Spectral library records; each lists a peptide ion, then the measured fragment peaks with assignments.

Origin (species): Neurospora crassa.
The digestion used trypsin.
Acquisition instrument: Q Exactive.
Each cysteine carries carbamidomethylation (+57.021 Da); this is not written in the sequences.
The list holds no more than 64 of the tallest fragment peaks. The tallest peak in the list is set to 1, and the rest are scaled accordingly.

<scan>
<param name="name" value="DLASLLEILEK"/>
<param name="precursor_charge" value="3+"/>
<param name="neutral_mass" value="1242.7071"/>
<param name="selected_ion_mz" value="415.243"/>
<mz>102.06 105.17 109.78 110.07 120.08 123.08 129.10 130.09 136.08 147.11 159.08 159.09 173.13 175.12 181.12 183.11 184.07 187.11 199.18 201.12 201.76 215.14 227.18 229.12 240.13 243.13 254.15 258.14 276.16 297.18 300.16 316.58 338.20 344.98 351.17 356.22 362.77 369.18 387.19 389.24 411.23 500.28 502.32 508.35 521.29 531.30 534.31 599.72 613.35 631.36 694.37 744.45 747.76 782.34 866.89 910.69 922.87 1156.53</mz>
<intensity>0.25 0.04 0.04 0.25 0.09 0.04 0.31 0.18 0.06 0.31 0.08 0.05 0.14 0.08 0.04 0.14 0.55 0.04 0.09 1.00 0.04 0.35 0.09 0.52 0.09 0.41 0.06 0.40 0.27 0.04 0.18 0.05 0.05 0.06 0.04 0.08 0.04 0.36 0.05 0.35 0.04 0.06 0.23 0.04 0.04 0.06 0.05 0.04 0.08 0.19 0.05 0.07 0.04 0.05 0.04 0.04 0.04 0.04</intensity>
<ann>"E immonium" "" "" "" "" "" "y1-H2O" "y1-NH3" "" "y1" "int. AS" "" "" "" "" "" "" "" "int. LL-CO" "a2" "" "int. LE-CO" "int. LL" "b2" "" "int. LE" "" "y2-H2O" "y2" "" "b3" "" "int. LLE-H2O" "" "" "int. LLE" "" "b4-H2O" "b4" "y3" "" "b5" "y4" "" "" "" "" "" "b6" "y5" "" "y6" "" "" "" "" "" ""</ann>
</scan>
Assignment confidence: almost certain

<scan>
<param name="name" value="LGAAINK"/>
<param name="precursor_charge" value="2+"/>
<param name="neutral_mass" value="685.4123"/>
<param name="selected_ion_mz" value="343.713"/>
<mz>101.07 101.11 104.05 110.07 112.09 113.07 115.09 116.07 117.07 120.08 129.07 129.10 130.09 136.08 143.12 144.10 145.06 147.11 155.08 157.13 158.09 159.11 169.10 169.13 171.11 175.12 197.13 200.10 200.14 209.09 212.10 226.12 228.13 232.14 237.14 244.13 254.16 255.15 261.16 269.16 272.17 278.67 285.19 291.18 299.17 313.19 325.19 326.18 351.21 361.66 374.24 411.25 442.24 445.28 459.27 516.31 524.33 529.31 535.26 539.29 556.32 573.34 581.35 623.25</mz>
<intensity>0.07 0.08 0.05 0.51 0.32 0.05 0.25 0.10 0.08 0.20 0.05 1.00 0.17 0.21 0.33 0.07 0.07 0.25 0.07 0.05 0.34 0.09 0.05 0.05 0.30 0.91 0.06 0.27 0.05 0.04 0.32 0.17 0.07 0.06 0.05 0.18 0.05 0.09 0.52 0.04 0.35 0.05 0.06 0.05 0.05 0.05 0.07 0.06 0.04 0.05 0.06 0.26 0.08 0.08 0.27 0.07 0.09 0.18 0.04 0.05 0.74 0.42 0.28 0.05</intensity>
<ann>"" "K immonium" "" "" "" "" "" "" "" "" "" "y1-H2O" "y1-NH3" "" "a2" "" "" "y1" "" "" "" "" "" "" "b2" "" "" "int. GAA" "" "" "" "" "" "" "" "y2-NH3" "" "" "y2" "" "" "" "a4" "" "int. AIN" "b4" "" "" "" "" "y3" "" "" "y4" "" "y5" "" "" "" "" "" "y6" "" ""</ann>
</scan>
Assignment confidence: almost certain

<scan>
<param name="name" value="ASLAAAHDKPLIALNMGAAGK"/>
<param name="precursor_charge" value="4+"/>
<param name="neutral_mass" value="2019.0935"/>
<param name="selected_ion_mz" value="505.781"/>
<mz>101.07 104.05 110.07 113.07 115.09 116.07 120.08 129.07 129.10 130.09 131.08 136.08 141.10 143.08 147.11 156.08 157.13 159.08 159.09 173.13 175.12 183.15 185.13 186.12 187.09 199.18 201.12 204.13 211.14 212.10 226.16 228.13 229.12 233.17 244.17 253.09 254.15 261.16 272.18 275.17 283.14 288.20 300.17 343.20 346.21 356.71 403.23 445.27 466.21 480.78 527.26 534.27 594.30 614.36 615.36 648.32 656.30 657.30 658.41 712.41 733.40 761.40 832.43 917.51</mz>
<intensity>0.15 0.21 0.40 0.09 0.12 0.10 0.57 0.10 0.70 0.17 0.23 0.35 0.51 0.11 0.28 0.26 0.16 0.20 0.12 0.52 0.17 0.17 0.18 0.09 0.12 0.15 0.17 0.43 0.14 0.10 0.05 0.25 0.19 0.16 0.35 0.10 0.14 0.06 0.20 0.31 0.09 0.06 0.05 0.09 0.13 0.11 0.45 0.15 0.05 0.05 0.10 0.18 0.13 0.08 0.10 0.21 0.05 0.18 0.07 1.00 0.05 0.09 0.13 0.09</intensity>
<ann>"" "M immonium" "H immonium" "" "" "" "" "" "y1-H2O" "y1-NH3" "a2" "" "" "" "y1" "" "" "b2" "" "" "" "" "" "y2-H2O" "" "" "" "y2" "" "" "" "" "" "" "a3" "" "b3-H2O" "" "" "y3" "" "" "" "b4" "y4" "" "y5" "" "" "" "" "y6" "" "" "" "y7" "" "" "" "" "" "y8" "y9" ""</ann>
</scan>
Assignment confidence: almost certain

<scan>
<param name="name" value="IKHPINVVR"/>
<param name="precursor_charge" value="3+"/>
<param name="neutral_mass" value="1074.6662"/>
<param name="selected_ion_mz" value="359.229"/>
<mz>102.06 110.07 112.09 115.09 116.07 120.08 127.09 129.10 130.09 131.12 136.08 141.10 143.12 147.11 155.08 158.09 173.09 175.12 178.11 183.08 183.11 183.15 185.17 186.12 201.09 204.13 208.10 210.11 228.12 231.12 235.12 242.15 244.17 246.16 257.16 266.16 274.19 281.20 292.66 304.16 325.19 355.21 361.23 373.26 375.20 379.25 419.21 424.26 433.20 448.30 454.28 460.78 470.27 474.27 487.30 498.27 506.26 561.30 585.30 600.38 602.33 651.36 680.41 697.44</mz>
<intensity>0.09 0.63 0.12 0.14 0.08 0.12 0.16 0.81 0.11 0.19 0.13 0.10 0.07 0.10 0.16 0.17 0.12 1.00 0.09 0.07 0.04 0.21 0.10 0.12 0.04 0.04 0.10 0.10 0.07 0.74 0.04 0.10 0.04 0.40 0.11 0.11 0.13 0.11 0.04 0.10 0.08 0.31 0.04 0.11 0.09 0.07 0.20 0.07 0.08 0.04 0.07 0.07 0.07 0.31 0.33 0.04 0.09 0.07 0.16 0.09 0.11 0.04 0.04 0.57</intensity>
<ann>"" "H immonium" "R-NH3 immonium" "" "" "" "" "" "" "" "" "" "" "" "" "y1-NH3" "" "y1" "" "" "" "" "" "" "" "" "" "" "" "" "" "" "" "" "y2-NH3" "" "y2" "" "" "" "int. PIN" "" "b3-H2O" "y3" "" "b3" "" "int. PINV" "" "" "" "" "y4-NH3" "" "y4" "" "" "" "" "y5" "" "" "y6-NH3" "y6"</ann>
</scan>
Assignment confidence: almost certain

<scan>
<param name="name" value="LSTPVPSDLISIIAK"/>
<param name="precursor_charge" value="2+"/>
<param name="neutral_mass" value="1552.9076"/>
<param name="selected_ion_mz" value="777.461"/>
<mz>104.05 110.07 120.08 129.10 130.09 136.08 147.11 153.10 155.08 155.12 157.10 169.13 171.08 171.11 173.13 175.12 181.10 183.11 183.15 184.07 185.09 197.13 199.11 199.18 200.14 201.12 212.10 215.14 218.15 239.14 252.17 280.17 284.16 298.18 300.12 310.21 314.21 331.23 355.20 381.21 385.21 413.20 444.32 482.23 498.29 526.29 528.82 531.35 595.31 597.32 613.32 644.43 668.39 698.41 708.40 726.40 757.52 833.42 839.49 872.55 959.58 1056.63 1252.76 1253.75</mz>
<intensity>0.05 0.08 0.18 0.20 0.10 0.11 0.15 0.07 0.06 0.10 0.07 0.91 0.09 0.11 0.09 0.11 0.12 0.23 0.08 0.19 0.09 0.36 0.13 0.06 0.14 0.11 0.07 0.05 0.20 0.05 0.13 0.35 0.29 0.12 0.28 0.06 0.06 0.11 0.10 0.05 0.14 0.35 0.08 0.13 0.07 0.29 0.34 0.24 0.28 0.06 0.19 0.12 0.08 0.06 0.23 0.13 0.09 0.06 0.09 0.13 0.16 1.00 0.11 0.06</intensity>
<ann>"" "" "" "y1-H2O" "y1-NH3" "" "y1" "" "" "" "" "" "" "" "a2" "" "" "b2-H2O" "" "" "" "" "" "" "y2-H2O" "b2" "" "" "y2" "" "" "int. TPV-H2O" "b3-H2O" "int. TPV" "int. PSD" "" "y3-NH3" "y3" "" "b4-H2O" "int. STPV" "int. PSDL" "y4" "" "b5" "int. PSDLI" "y10++" "y5" "" "" "int. PSDLIS" "y6" "y13-H2O++" "" "" "" "y7" "" "" "y8" "y9" "y10" "y12" ""</ann>
</scan>
Assignment confidence: almost certain

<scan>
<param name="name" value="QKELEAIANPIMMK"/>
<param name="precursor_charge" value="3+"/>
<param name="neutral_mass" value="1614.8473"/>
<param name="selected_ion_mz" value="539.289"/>
<mz>102.06 104.05 110.07 120.08 126.06 129.10 130.09 136.08 141.07 147.11 150.06 157.10 157.13 158.09 169.06 175.12 183.15 185.13 186.09 195.11 201.09 211.14 212.10 217.14 227.10 234.17 240.13 243.13 245.13 278.15 283.14 310.17 311.17 314.17 320.19 325.19 327.18 341.18 342.18 351.17 355.16 396.22 409.20 422.20 434.77 440.21 445.64 456.23 483.29 522.28 527.27 551.24 619.33 631.32 642.43 681.35 682.35 699.36 733.36 771.47 804.41 812.45 813.45 868.53</mz>
<intensity>0.12 0.17 0.10 0.22 0.04 0.37 0.12 0.09 0.10 0.23 0.04 0.03 0.13 0.03 0.05 0.13 0.47 0.04 0.17 0.03 0.04 0.32 0.04 0.10 0.04 0.05 0.12 0.04 0.06 0.17 0.12 0.05 0.15 0.04 0.04 0.10 0.05 0.04 0.22 0.09 0.05 0.08 0.30 0.04 0.22 0.06 0.03 0.04 0.58 0.09 0.06 0.04 0.42 0.05 0.14 0.21 0.15 0.14 0.13 0.11 0.16 0.03 0.04 1.00</intensity>
<ann>"E immonium" "M immonium" "" "b2-H2O++" "" "y1-H2O" "y1-NH3" "" "" "y1" "" "" "" "" "" "" "" "" "" "" "" "" "" "" "" "" "b2-NH3" "" "" "y2" "int. ANP" "y5++" "" "int. LEA" "" "int. NPI" "" "b6-H2O++" "int. PIM" "" "" "int. IANP" "y3" "" "" "" "" "int. NPIM" "" "y4" "" "" "y5" "" "" "b6-H2O" "b6-NH3" "b6" "y6" "" "y7" "b7" "" ""</ann>
</scan>
Assignment confidence: almost certain